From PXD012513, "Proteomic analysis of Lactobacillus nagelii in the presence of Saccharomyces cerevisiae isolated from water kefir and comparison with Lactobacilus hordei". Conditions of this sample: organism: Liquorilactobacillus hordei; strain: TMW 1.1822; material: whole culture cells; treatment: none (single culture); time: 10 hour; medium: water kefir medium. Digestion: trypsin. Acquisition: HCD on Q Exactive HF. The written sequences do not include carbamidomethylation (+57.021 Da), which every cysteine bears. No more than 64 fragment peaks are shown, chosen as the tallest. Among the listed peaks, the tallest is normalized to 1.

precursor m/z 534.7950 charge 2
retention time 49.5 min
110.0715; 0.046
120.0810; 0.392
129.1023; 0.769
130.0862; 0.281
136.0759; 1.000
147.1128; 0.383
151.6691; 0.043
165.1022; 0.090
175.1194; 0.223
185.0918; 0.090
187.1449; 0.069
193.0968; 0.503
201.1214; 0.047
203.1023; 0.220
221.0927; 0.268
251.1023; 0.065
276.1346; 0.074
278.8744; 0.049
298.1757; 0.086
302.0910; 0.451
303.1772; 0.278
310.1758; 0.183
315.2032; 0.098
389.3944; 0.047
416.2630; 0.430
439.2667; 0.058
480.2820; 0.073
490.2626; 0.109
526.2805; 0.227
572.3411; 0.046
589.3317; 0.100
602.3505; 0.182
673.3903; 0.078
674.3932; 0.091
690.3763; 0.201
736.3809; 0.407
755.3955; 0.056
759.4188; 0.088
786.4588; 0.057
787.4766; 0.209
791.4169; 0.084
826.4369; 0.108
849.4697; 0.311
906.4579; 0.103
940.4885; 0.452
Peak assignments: y1 +K at 147.1128 | y2 +Y at 310.1758 | y4 +GL at 480.2820 | y8 at 940.4885 | b7 at 759.4188 | y1-H2O at 129.1023 | y1-NH3 at 130.0862 | parent-NH3++ at 526.2805 | immonium F at 120.0810 | immonium Y at 136.0759
Best candidate: KNAFQGLYK
How sure: almost certain
Alternatives: none in contention
Modifications: none
Error: -0.9 ppm
Backbone bonds with an ion: 4 of 8
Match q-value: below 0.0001
Species: Liquorilactobacillus hordei